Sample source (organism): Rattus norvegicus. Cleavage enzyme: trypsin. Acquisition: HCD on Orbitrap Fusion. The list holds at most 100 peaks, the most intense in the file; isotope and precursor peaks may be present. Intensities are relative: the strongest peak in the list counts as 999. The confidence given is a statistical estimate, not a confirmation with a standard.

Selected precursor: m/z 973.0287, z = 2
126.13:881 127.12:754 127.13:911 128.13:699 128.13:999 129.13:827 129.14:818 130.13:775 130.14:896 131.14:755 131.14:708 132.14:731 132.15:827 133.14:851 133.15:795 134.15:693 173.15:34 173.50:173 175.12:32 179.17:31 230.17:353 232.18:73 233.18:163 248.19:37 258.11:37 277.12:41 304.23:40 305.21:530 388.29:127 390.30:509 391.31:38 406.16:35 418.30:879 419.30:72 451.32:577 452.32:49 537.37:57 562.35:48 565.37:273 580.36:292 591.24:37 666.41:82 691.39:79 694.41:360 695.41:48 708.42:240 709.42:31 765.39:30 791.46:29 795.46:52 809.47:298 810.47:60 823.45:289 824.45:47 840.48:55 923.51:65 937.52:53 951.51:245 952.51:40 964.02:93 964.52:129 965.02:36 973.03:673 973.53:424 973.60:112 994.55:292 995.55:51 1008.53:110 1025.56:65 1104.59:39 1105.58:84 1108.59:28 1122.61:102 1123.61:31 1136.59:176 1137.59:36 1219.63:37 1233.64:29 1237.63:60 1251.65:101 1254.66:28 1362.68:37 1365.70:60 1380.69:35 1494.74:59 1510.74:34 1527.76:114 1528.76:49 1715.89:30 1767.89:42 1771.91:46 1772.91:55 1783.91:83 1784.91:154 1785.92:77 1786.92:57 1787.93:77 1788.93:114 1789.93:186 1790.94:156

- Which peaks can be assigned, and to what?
  451.32 y1 +K(tmtpro), 580.36 y2 +E, 708.42 y3 +Q, 809.47 y4 +T, 937.52 y5 +Q, 994.55 y6 +G, 1122.61 y7 +Q, 1251.65 y8 +E, 1380.69 y9 +E, 1527.76 y10 +F, 418.30 b1 +(tmtpro)-I, 565.37 b2 +F, 694.41 b3 +E, 823.45 b4 +E, 951.51 b5 +Q, 1008.53 b6 +G, 1136.59 b7 +Q, 1237.63 b8 +T, 1365.70 b9 +Q, 1494.74 b10 +E, 562.35 y2-H2O, 691.39 y3-NH3, 791.46 y4-H2O, 1104.59 y7-H2O, 1105.58 y7-NH3, 1233.64 y8-H2O, 1362.68 y9-H2O, 1510.74 y10-NH3, 1219.63 b8-H2O, 390.30 a1, 537.37 a2, 666.41 a3, 795.46 a4, 923.51 a5, 1108.59 a7, 964.02 prec-H2O 2+, 964.52 prec-NH3 2+, 973.03 prec 2+, 258.11 EQ internal, 277.12 FE internal, 406.16 FEE internal, 305.21 cleaved tag, 126.13 reporter ion, 127.12 reporter ion, 127.13 reporter ion, 128.13 reporter ion, 128.13 reporter ion, 129.13 reporter ion, 129.14 reporter ion, 130.13 reporter ion, 130.14 reporter ion, 131.14 reporter ion, 131.14 reporter ion, 132.14 reporter ion, 132.15 reporter ion, 133.14 reporter ion, 133.15 reporter ion, 134.15 reporter ion, 391.31 a1 M+1, 419.30 b1 M+1, 452.32 y1 M+1, 695.41 b3 M+1, 709.42 y3 M+1, 810.47 y4 M+1, 824.45 b4 M+1, 952.51 b5 M+1, 965.02 prec-NH3 2+ M+1, 973.53 prec 2+ M+1, 995.55 y6 M+1, 1123.61 y7 M+1, 1137.59 b7 M+1, 1528.76 y10 M+1

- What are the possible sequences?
  (tmtpro)-IFEEQGQTQEK(tmtpro) 99%

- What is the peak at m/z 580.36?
  m/z 580.36 = y2; the last 2 residues (EK), charge 1+.

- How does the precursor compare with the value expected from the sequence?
  Theory gives m/z 973.0298; the error is then -1.1 ppm.

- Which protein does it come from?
  Phosphatidylinositol 3-kinase regulatory subunit beta (Pik3r2, Q63788), residues 484 to 494.